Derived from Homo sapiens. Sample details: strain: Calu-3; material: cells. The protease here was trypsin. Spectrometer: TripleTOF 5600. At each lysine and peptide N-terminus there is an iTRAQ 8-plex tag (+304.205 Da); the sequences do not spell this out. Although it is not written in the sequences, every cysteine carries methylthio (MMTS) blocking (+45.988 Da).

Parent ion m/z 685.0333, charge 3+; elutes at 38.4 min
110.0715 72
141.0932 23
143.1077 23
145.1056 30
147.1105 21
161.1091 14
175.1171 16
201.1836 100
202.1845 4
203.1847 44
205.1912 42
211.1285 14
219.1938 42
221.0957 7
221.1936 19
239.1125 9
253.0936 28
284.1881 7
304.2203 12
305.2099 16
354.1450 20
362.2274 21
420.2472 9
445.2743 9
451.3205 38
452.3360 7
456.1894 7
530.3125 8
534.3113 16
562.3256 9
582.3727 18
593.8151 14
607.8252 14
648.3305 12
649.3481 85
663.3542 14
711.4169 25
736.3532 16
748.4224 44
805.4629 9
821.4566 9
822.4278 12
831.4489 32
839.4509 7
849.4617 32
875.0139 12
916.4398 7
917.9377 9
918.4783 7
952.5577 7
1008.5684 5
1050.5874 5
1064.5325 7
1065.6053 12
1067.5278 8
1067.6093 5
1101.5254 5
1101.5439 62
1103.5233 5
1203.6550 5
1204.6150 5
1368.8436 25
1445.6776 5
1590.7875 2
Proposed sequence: GTADVTHDLQEMK (0.99)
Mods: only the fixed ones
Calculated monoisotopic mass: 2052.0771 Da
Precursor mass error: +0.5 ppm
Protein: Solute carrier family 2, facilitated glucose transporter member 1 (SLC2A1, P11166)
Protein positions: 233-245
Measured neutral mass: 2052.078 Da
Labelled peaks:
* 110.0715 = immonium H
* 305.2099 = whole tag
* 362.2274 = b1
* 445.2743 = b2-H2O
* 451.3205 = y1
* 534.3113 = b3
* 593.8151 = y7-H2O²⁺
* 607.8252 = b9²⁺
* 649.3481 = b4
* 748.4224 = b5
* 821.4566 = y4-H2O
* 822.4278 = y4-NH3
* 831.4489 = b6-H2O
* 839.4509 = y4
* 849.4617 = b6
* 952.5577 = y5
* 1101.5439 = b8
* 1204.6150 = y7
* 1590.7875 = y11